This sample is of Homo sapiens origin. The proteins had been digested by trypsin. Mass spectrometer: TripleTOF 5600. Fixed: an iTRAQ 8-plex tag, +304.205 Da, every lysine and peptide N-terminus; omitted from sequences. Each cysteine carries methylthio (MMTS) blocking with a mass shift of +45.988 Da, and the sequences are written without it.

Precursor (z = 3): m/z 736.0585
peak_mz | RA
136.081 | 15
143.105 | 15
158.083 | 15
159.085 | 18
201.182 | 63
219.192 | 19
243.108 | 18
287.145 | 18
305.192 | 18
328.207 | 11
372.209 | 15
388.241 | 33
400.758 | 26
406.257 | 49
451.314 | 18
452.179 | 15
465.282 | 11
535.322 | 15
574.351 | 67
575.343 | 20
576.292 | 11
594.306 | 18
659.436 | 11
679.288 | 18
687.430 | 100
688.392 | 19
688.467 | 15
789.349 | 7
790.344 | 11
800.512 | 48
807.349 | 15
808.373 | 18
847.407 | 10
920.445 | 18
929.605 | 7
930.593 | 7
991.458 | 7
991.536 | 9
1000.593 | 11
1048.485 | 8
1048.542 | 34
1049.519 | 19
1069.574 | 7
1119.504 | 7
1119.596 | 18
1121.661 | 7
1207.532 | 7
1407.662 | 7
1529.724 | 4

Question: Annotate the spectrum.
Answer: 452.18 (y4), 679.29 (y6 +NL), 807.35 (y7 +Q), 920.45 (y8 +I), 991.46 (y9 +A), 1048.49 (y10 +G), 406.26 (b1 +T), 574.35 (b3 +PA), 687.43 (b4 +I), 800.51 (b5 +L), 1000.59 (b7 +EA), 790.34 (y7-NH3), 659.44 (a4)

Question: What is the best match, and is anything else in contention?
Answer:
1. TPAILEASAGAIQNLCAGR 0.99

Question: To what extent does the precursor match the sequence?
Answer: The deviation from the calculated m/z of 736.0590 is -0.7 ppm.

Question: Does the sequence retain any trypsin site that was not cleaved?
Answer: No missed cleavages.

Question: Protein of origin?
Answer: Catenin delta-1 (CTNND1, O60716), residues 677 to 695.

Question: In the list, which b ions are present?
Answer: b1, b3, b4, b5 and b7.